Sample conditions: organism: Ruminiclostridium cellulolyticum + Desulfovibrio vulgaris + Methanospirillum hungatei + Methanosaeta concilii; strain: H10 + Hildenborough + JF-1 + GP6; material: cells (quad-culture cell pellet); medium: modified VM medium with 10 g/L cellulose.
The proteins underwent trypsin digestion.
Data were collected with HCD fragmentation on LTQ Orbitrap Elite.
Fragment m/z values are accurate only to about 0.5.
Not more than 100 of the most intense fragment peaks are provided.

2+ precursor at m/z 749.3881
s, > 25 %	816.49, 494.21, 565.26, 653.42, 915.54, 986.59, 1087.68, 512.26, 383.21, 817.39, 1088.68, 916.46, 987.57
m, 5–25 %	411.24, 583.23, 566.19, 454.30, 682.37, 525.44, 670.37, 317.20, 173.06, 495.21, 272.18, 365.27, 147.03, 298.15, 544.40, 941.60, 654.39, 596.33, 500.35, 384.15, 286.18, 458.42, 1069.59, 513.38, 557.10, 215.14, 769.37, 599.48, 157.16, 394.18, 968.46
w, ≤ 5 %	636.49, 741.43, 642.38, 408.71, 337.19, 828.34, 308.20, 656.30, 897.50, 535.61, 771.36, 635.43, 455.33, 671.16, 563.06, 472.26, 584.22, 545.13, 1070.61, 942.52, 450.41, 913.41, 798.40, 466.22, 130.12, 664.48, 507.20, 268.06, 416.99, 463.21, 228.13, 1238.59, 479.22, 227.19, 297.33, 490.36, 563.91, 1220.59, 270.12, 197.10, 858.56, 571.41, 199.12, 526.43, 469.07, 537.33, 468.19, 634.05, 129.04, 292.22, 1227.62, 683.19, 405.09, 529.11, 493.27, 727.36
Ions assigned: y1 at 147.03 | y3 at 317.20 | y4 at 454.30 | y5 at 525.44 | y6 at 596.33 | y7 at 653.42 | y8 at 816.49 | y9 at 915.54 | y10 at 986.59 | y11 at 1087.68 | y11^2 at 544.40 | b2 at 227.19 | b3 at 298.15 | b4 at 411.24 | b5 at 512.26 | b6 at 583.23 | b7 at 682.37 | b13 at 1238.59 | y1-NH3 at 130.12 | y7-H2O at 635.43 | y9-H2O at 897.50 | y11-H2O at 1069.59 | b4-NH3 at 394.18 | b6-H2O at 565.26 | b8-NH3 at 828.34 | b13-H2O at 1220.59 | a2 at 199.12 | a3 at 270.12 | a4 at 383.21 | b5-H2O or y10^2 at 494.21 | y4 13C at 455.33 | b5 13C at 513.38 | y5 13C at 526.43 | b6 13C at 584.22 | b7 13C at 683.19 | y8 13C at 817.39 | y9 13C at 916.46 | y10 13C at 987.57 | y11 13C at 1088.68
Candidate peptides:
1. [Gln->pyro-Glu]-QDAITAVYGAAHGIK, secure
Calculated mass: 1496.7623 Da
Bonds covered: 13 of 14
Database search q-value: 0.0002
Organism: Ruminiclostridium cellulolyticum
Observed mass: 1496.762 Da